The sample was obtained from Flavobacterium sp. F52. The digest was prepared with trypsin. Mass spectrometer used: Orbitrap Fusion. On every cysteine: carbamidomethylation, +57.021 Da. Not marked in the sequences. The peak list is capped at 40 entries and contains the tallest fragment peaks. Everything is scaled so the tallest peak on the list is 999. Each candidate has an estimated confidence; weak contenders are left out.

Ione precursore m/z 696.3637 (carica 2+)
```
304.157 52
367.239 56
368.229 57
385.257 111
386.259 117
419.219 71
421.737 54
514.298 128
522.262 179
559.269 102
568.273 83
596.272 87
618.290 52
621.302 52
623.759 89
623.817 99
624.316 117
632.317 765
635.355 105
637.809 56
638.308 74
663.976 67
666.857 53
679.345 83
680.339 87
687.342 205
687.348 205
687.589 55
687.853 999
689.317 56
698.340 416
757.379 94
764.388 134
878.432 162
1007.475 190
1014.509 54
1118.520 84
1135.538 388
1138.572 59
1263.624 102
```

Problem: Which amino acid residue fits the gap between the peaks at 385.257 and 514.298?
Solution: The separation is 129.041, consistent with glutamate (E) at residue mass 129.043.

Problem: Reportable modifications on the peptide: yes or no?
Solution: Nope.

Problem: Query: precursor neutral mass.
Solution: 1390.713 Da. Working: subtract the proton mass 1.00728 from the m/z, then multiply by 2.

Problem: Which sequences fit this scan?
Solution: KKQENELFAER (very strong)

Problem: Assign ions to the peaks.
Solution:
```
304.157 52 y2
367.239 56 b3-H2O
368.229 57 b3-NH3
385.257 111 b3
386.259 117 ?
419.219 71 ?
421.737 54 ?
514.298 128 b4
522.262 179 y4
559.269 102 y9-H2O^2
568.273 83 y9^2
596.272 87 ?
618.290 52 ?
621.302 52 ?
623.759 89 ?
623.817 99 y10-NH3^2
624.316 117 y10-NH3^2 13C
632.317 765 y10^2
635.355 105 y5
637.809 56 ?
638.308 74 ?
663.976 67 ?
666.857 53 ?
679.345 83 ?
680.339 87 ?
687.342 205 ?
687.348 205 precursor-H2O^2
687.589 55 ?
687.853 999 precursor-NH3^2
689.317 56 ?
698.340 416 ?
757.379 94 b6
764.388 134 y6
878.432 162 y7
1007.475 190 y8
1014.509 54 ?
1118.520 84 y9-NH3
1135.538 388 y9
1138.572 59 ?
1263.624 102 y10
```

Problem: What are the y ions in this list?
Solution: y2, y4, y5, y6, y7, y8, y9 and y10.

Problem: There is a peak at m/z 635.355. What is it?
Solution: Ion y5 is the peak at m/z 635.355: the last 5 residues (LFAER), charge 1+.

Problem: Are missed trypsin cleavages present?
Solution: Number missed: 2, directly after K1 and K2.